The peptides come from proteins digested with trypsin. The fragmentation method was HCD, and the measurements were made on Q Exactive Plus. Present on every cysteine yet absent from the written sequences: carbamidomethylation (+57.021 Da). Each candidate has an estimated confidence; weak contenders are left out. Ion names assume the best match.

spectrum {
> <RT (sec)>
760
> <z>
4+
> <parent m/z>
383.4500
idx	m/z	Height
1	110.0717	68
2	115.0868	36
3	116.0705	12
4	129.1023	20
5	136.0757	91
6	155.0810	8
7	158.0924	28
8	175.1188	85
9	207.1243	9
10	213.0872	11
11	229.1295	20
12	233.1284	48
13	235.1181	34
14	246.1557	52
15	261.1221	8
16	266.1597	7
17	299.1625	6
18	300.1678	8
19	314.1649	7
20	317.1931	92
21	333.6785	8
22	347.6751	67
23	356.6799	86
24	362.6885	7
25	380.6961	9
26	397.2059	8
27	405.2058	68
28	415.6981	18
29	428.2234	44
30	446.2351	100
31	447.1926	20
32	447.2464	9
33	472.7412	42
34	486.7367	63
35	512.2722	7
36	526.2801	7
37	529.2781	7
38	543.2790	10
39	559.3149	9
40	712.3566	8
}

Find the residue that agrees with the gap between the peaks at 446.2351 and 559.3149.
The gap amounts to 113.0798; the matching residue is leucine or isoleucine (L/I) at residue mass 113.0841.

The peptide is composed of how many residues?
13 residues.

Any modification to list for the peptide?
Nope.

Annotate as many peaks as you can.
175.12 y1; 246.16 y2; 317.19 y3; 446.24 y4; 559.31 y5; 266.16 b2; 299.16 b5^2; 712.36 b6; 356.68 b6^2; 405.21 b7^2; 486.74 b8^2; 543.28 b9^2; 158.09 y1-NH3; 229.13 y2-NH3; 300.17 y3-NH3; 428.22 y4-H2O; 347.68 b6-H2O^2; 207.12 int. PH-CO; 213.09 int. PD; 233.13 int. PY-CO; 235.12 int. PH; 261.12 int. PY; 110.07 imm H; 136.08 imm Y

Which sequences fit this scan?
#1 HKPHPDPYLEAAR 99%

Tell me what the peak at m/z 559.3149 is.
The signal at m/z 559.3149 is annotated y5: the last 5 residues (LEAAR), charge 1+.

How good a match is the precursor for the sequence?
The error is -2.0 ppm, given a calculated m/z of 383.4508.

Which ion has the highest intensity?
The ion at m/z 446.2351 is y4, corresponding to the last 4 residues (EAAR), charge 1+.